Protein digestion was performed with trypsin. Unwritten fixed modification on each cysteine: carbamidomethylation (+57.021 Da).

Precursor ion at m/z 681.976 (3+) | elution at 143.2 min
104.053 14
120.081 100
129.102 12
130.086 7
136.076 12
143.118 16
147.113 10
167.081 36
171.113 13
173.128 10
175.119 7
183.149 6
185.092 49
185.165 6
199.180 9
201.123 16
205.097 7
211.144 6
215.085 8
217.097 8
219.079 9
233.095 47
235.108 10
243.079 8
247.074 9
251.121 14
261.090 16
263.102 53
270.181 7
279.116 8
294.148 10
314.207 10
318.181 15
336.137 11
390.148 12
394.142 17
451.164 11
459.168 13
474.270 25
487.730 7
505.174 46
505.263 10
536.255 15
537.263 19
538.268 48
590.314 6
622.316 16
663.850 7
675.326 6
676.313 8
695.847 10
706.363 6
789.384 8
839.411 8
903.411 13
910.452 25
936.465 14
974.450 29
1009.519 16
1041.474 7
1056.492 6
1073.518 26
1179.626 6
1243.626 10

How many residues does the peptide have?
The peptide has 17 residues.

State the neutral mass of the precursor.
2042.906 Da, found by subtracting 1.00728 from the m/z and multiplying the difference by 3.

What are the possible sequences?
EMFDMFGIVANNHPFM(+15.99)K
Confidence: 99%

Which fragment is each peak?
ion	m/z
y1	147.113
y2	294.148
y4	538.268
y5	675.326
y7	903.411
y8	974.450
y8++	487.730
y9	1073.518
y9++	537.263
y11	1243.626
y11++	622.316
y12++	695.847
b2	261.090
y1-H2O	129.102
y1-NH3	130.086
y4-CH4SO	474.270
y7-CH4SO	839.411
y8-CH4SO	910.452
y9-CH4SO	1009.519
y9-NH3	1056.492
y9-CH4SO++	505.263
y11-CH4SO	1179.626
y11-CH4SO++	590.314
y12-CH4SO++	663.850
b2-H2O	243.079
b3-H2O	390.148
b4-H2O	505.174
a2	233.095
internal-GI-CO	143.118
internal-GI	171.113
internal-FG	205.097
internal-DM-CO	219.079
internal-FD-CO	235.108
internal-DM	247.074
internal-MF-CO	251.121
internal-FD	263.102
internal-GIV	270.181
internal-MF	279.116
internal-FGI	318.181
internal-MFG	336.137
internal-MFD	394.142
internal-DMFG	451.164
Imm-M	104.053
Imm-F	120.081

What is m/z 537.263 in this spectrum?
m/z 537.263 represents y9++, namely the last 9 residues (VANNHPFMK), charge 2+.

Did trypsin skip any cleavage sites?
No, none.